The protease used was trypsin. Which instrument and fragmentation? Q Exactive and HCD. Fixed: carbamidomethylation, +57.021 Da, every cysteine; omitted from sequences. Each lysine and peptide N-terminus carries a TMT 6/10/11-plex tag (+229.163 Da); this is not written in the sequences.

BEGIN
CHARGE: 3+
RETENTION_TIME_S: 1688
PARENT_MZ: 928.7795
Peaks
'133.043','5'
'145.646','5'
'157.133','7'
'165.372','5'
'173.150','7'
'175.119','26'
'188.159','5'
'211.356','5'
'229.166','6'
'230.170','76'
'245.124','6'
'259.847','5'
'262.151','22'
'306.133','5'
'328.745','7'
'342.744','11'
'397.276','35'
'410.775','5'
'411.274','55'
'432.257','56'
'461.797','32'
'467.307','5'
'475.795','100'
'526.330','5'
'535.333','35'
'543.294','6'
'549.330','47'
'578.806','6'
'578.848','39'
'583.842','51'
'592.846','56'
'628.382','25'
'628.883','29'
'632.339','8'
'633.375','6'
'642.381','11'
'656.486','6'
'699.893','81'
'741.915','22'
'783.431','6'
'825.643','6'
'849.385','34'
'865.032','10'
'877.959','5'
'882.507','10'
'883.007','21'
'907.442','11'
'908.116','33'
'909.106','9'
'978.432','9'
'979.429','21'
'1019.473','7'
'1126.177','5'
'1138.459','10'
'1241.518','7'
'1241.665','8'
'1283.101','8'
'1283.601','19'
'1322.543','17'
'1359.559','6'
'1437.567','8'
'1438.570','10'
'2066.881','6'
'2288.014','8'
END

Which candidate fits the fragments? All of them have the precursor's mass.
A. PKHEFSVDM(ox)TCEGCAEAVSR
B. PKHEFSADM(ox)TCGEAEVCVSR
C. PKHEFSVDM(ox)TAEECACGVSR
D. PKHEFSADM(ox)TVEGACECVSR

PKHEFSVDM(ox)TCEGCAEAVSR, option A. Series b and y, matched ions: 14 for A, 7 for B, 10 for C and 7 for D.

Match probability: 99%
Marked peaks:
175.119,y(1)+
262.151,y(2)+
432.257,y(4)+
632.339,y(6)+
849.385,y(8)+
978.432,y(9)+
1138.459,y(10)+
342.744,b(2)++
411.274,b(3)++
475.795,b(4)++
549.330,b(5)++
592.846,b(6)++
642.381,b(7)++
699.893,b(8)++
245.124,y(2)-NH3+
543.294,y(5)-H2O+
1322.543,y(12)-CH4SO+
1437.567,y(13)-CH4SO+
583.842,b(6)-H2O++
633.375,b(7)-H2O++
656.486,a(2)+
907.442,prec-CH4SO+++
133.043,Imm-C(cam)
230.170,whole tag
1438.570,y(13)-CH4SO+ isotope